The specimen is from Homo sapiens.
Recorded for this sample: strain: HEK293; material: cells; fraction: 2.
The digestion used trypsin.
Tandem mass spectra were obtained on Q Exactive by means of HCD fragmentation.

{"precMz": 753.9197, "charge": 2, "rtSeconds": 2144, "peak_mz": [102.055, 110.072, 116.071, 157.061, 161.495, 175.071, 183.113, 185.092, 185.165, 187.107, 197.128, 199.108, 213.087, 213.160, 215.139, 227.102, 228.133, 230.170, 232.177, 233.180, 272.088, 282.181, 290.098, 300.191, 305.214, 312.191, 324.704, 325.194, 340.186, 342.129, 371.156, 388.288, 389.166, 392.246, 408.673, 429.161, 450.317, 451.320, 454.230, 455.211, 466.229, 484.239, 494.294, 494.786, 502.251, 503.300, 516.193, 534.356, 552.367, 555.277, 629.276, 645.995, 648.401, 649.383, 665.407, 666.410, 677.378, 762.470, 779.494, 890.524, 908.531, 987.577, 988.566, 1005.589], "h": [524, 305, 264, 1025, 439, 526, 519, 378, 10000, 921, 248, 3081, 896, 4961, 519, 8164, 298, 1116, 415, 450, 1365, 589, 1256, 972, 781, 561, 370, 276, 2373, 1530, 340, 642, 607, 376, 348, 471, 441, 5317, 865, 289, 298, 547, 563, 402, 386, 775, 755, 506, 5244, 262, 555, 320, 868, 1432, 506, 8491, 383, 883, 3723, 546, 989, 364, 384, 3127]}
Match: LVSSDPEINTK(tmtpro) [99%]
Modifications: a TMTpro tag on K11 | Formula: C59[13C]7H112N14[15N]2O23 | Protein: Nuclear migration protein nudC (NUDC, Q9Y266) | Residues: 257-267 | Species: Homo sapiens | Order not shown by the fragments: L1-V2, S4-D5
What each peak is: 102.055: imm E; 157.061: internal SS-H2O; 175.071: internal SS; 185.092: internal DP-CO; 185.165: a2; 187.107: internal VS; 199.108: internal PE-CO; 213.087: internal DP; 213.160: b2; 227.102: internal PE; 228.133: internal IN; 272.088: internal SSD-H2O; 282.181: b3-H2O; 290.098: internal SSD; 300.191: b3; 305.214: cleaved tag; 340.186: internal PEI; 342.129: internal DPE; 389.166: internal VSSD; 429.161: internal SDPE; 451.320: y1; 454.230: internal PEIN; 455.211: internal DPEI; 484.239: b5-H2O; 494.294: y6-H2O(2+); 494.786: y6-NH3(2+); 502.251: b5; 503.300: y6(2+); 534.356: y2-H2O; 552.367: y2; 555.277: internal PEINT; 648.401: y3-H2O; 649.383: y3-NH3; 666.410: y3; 762.470: y4-NH3; 779.494: y4; 890.524: y5-H2O; 908.531: y5; 987.577: y6-H2O; 988.566: y6-NH3; 1005.589: y6